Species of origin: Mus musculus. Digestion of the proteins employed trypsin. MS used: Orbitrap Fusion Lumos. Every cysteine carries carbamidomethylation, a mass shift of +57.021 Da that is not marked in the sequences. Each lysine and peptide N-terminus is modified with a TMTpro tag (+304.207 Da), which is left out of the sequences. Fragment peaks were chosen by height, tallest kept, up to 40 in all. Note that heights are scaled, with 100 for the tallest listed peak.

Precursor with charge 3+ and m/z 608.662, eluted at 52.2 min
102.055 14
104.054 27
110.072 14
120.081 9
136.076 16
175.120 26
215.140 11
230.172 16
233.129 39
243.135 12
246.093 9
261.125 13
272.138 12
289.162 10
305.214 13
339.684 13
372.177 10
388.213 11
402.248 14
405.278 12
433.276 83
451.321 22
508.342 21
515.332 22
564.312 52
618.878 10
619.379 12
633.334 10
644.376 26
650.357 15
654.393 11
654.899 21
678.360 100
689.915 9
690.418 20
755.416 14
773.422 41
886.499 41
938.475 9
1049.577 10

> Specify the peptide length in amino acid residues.
Residues: 12.

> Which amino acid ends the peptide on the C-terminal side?
R (arginine).

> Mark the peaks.
175.120: y1 +R, 289.162: y2 +N, 402.248: y3 +L, 515.332: y4 +I, 644.376: y5 +E, 773.422: y6 +E, 886.499: y7 +I, 1049.577: y8 +Y, 433.276: b1 +Q, 564.312: b2 +M, 678.360: b3 +N, 938.475: b5 +PY, 272.138: y2-NH3, 755.416: y6-H2O, 405.278: a1, 650.357: a3, 215.140: internal-IE-CO, 233.129: internal-PY-CO, 243.135: internal-IE, 246.093: internal-MN, 261.125: internal-PY, 372.177: internal-IEE, 102.055: immonium E, 104.054: immonium M, 136.076: immonium Y, 305.214: tag ion

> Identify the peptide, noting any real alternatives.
{"QMNPYIEEILNR": "high, 99%"}

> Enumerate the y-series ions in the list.
y1, y2, y3, y4, y5, y6, y7 and y8.